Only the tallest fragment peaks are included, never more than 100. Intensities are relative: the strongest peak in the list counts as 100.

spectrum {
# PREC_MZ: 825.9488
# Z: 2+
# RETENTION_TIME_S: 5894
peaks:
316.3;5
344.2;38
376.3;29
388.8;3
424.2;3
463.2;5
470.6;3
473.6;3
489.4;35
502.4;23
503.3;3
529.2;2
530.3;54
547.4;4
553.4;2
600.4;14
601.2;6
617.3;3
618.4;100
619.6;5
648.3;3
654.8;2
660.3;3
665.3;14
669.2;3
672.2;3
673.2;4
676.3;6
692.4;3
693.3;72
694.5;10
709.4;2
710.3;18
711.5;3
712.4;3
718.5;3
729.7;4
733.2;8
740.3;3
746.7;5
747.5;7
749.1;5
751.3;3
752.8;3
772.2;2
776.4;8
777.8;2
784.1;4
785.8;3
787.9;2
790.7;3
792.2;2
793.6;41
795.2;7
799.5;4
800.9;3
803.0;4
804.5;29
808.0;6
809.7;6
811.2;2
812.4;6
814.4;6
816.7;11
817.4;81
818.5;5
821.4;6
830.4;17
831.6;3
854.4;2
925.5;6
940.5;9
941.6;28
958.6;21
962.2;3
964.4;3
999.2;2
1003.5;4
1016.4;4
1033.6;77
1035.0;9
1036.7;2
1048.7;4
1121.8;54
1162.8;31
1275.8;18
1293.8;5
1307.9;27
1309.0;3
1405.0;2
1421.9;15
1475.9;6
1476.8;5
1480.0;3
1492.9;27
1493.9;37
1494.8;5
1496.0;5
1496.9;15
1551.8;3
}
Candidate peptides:
  (tmt)-NWYQPDELK(tmt) (99%)
Mods: a TMT 6/10/11-plex tag on the N-terminus and a TMT 6/10/11-plex tag on K9
Chemical formula: C71[13C]8H117N15[15N]2O21
Calculated monoisotopic mass: 1649.8819 Da
Mass error: +0.7 ppm
Intensity explained: 66%
Bonds covered: 8 of 8
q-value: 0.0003
Measured neutral mass: 1649.883 Da
Residues whose order the peaks leave open: none
Peak labels: y1 = 376.3 | y2 = 489.4 | y3 = 618.4 | y4 = 733.2 | y5 = 830.4 | y6 = 958.6 | y7 = 1121.8 | y8 = 1307.9 | b1 = 344.2 | b2 = 530.3 | b3 = 693.3 | b4 = 821.4 | b6 = 1033.6 | b7 = 1162.8 | b8 = 1275.8 | y3-H2O = 600.4 | y6-H2O = 940.5 | y6-NH3 = 941.6 | b3-NH3 = 676.3 | b4-NH3 = 804.5 | a1 = 316.3 | a2 = 502.4 | a3 = 665.3 | precursor-H2O++ = 817.4 | y3-H2O M+1 = 601.2 | y3 M+1 = 619.6 | y5 M+1 = 831.6 | y8 M+1 = 1309.0

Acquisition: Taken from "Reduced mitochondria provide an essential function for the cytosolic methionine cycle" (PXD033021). Organism: Paratrimastix pyriformis. The sample: material: cells; tmt channels: differential centrifugation subcellular fractions (LOPIT). For digestion, trypsin was used. Instrument used: Orbitrap Fusion. Fragmentation used: CID. Fragments were measured at unit resolution, so match them within 0.5 m/z.